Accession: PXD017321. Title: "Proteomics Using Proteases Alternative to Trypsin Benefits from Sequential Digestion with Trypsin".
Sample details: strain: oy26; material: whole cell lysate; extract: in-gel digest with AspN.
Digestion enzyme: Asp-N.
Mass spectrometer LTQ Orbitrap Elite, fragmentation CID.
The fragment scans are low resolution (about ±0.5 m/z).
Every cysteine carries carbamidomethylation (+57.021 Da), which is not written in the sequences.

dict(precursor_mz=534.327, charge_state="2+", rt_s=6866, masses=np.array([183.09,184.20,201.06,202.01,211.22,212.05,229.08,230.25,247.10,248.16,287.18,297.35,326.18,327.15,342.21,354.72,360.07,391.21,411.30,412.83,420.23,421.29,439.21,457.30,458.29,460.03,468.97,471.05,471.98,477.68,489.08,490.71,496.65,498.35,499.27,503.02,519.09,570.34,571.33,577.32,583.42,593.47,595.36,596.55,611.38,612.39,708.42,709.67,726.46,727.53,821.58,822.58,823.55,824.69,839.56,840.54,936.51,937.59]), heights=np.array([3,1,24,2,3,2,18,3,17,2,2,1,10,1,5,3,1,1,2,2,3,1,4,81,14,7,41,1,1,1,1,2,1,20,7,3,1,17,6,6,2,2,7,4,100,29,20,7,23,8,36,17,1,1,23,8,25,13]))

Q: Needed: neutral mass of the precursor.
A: 1066.639 Da, calculated as (m/z − 1.00728) × 2.

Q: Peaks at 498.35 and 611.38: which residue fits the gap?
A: Difference 113.03, in line with leucine or isoleucine (L/I) (residue mass 113.08).

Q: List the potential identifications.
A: {"DLIRIPLDL": "near certain"}

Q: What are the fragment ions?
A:
ion	m/z
a2+	201.06
b2-H2O+	211.22
b2+	229.08
y2+	247.10
y7++	420.23
y4-H2O+	439.21
y4+	457.30
y4+ isotope	458.29
b8++	468.97
b4+	498.35
b4+ isotope	499.27
y5+	570.34
y5+ isotope	571.33
a5+	583.42
b5-H2O+	593.47
b5+	611.38
b5+ isotope	612.39
b6+	708.42
y6+	726.46
y6+ isotope	727.53
b7+	821.58
b7+ isotope	822.58
y7+	839.56
y7+ isotope	840.54
b8+	936.51
b8+ isotope	937.59

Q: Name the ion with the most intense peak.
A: Ion: b5+. m/z: 611.38. Corresponds to the first 5 residues (DLIRI), charge 1+.

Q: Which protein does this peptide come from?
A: Uncharacterized hydrolase C25B8.12c (SPAC25B8.12c, Q9UTA6), residues 66 to 74.

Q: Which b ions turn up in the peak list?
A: b2, b4, b5, b6, b7 and b8.

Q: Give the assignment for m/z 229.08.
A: m/z 229.08: b2+, the first 2 residues (DL), charge 1+.